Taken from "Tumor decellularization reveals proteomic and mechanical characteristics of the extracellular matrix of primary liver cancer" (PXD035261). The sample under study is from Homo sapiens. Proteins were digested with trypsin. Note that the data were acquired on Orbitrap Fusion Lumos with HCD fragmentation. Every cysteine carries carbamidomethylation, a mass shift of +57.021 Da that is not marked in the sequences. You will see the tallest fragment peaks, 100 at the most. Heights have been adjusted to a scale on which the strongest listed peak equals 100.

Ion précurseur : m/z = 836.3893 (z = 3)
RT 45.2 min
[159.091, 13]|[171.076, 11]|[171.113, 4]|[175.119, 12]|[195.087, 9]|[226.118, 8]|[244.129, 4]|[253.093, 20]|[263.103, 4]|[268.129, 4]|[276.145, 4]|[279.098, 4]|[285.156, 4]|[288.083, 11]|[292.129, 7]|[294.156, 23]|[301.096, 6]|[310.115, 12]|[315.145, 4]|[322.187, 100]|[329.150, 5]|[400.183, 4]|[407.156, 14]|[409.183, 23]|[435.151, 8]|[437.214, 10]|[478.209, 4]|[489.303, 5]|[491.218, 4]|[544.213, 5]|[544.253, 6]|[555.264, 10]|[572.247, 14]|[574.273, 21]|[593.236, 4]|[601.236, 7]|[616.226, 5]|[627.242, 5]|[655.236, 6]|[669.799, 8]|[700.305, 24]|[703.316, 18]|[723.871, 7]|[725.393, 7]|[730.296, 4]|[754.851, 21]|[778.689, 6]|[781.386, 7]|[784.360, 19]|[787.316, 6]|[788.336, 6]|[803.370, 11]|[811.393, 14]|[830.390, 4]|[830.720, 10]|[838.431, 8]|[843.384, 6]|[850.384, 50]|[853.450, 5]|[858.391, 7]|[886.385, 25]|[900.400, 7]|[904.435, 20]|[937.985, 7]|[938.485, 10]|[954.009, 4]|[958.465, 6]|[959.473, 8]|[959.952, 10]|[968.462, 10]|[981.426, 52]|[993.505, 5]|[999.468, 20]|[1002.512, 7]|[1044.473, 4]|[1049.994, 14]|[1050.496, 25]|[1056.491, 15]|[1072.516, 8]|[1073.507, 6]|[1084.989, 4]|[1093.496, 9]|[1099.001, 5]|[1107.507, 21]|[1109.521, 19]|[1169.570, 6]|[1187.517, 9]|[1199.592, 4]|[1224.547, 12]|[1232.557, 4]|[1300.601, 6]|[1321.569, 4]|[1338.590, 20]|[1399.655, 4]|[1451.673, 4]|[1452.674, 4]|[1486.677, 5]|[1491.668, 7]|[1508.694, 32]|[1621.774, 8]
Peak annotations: 175.119 is y1, 322.187 is y2, 437.214 is y3, 574.273 is y4, 703.316 is y5, 850.384 is y6, 981.426 is y7, 491.218 is y7++, 1109.521 is y8, 555.264 is y8++, 1224.547 is y9, 1338.590 is y10, 669.799 is y10++, 1451.673 is y11, 1508.694 is y12, 754.851 is y12++, 1621.774 is y13, 811.393 is y13++, 904.435 is y14++, 968.462 is y15++, 1049.994 is y16++, 1107.507 is y17++, 784.360 is y18+++, 803.370 is y19+++, 294.156 is b3, 409.183 is b4, 572.247 is b5, 700.305 is b6, 886.385 is b7, 999.468 is b8, 1056.491 is b9, 1169.570 is b10, 1093.496 is b18++, 1321.569 is y10-NH3, 1491.668 is y12-NH3, 959.952 is y15-NH3++, 1099.001 is y17-NH3++, 276.145 is b3-H2O, 1084.989 is b18-NH3++, 544.253 is a5, 858.391 is a7, 830.390 is p-H2O+++, 830.720 is p-NH3+++, 171.113 is internal IG, 195.087 is internal GH, 244.129 is internal DK, 253.093 is internal HD, 263.103 is internal DF, 279.098 is internal DY, 285.156 is internal GLN, 292.129 is internal YQ, 310.115 is internal GHD, 315.145 is internal QW, 400.183 is internal GLND, 407.156 is internal DYQ, 478.209 is internal YQW, 544.213 is internal HDYQ, 593.236 is internal DYQW, 159.091 is Imm-W, 1050.496 is y16++ isotope, 1452.674 is y11 isotope
Top hit: VGHDYQWIGLNDKMFEHDFR - 99%
Formula: C114H159N31O32S | Theoretical neutral mass: 2506.1488 Da | From protein: Versican core protein (VCAN, P13611) | Position in protein: 3219-3238 | Taxon: Homo sapiens | Precursor neutral mass: 2506.146 Da | Residues the ladder does not order: none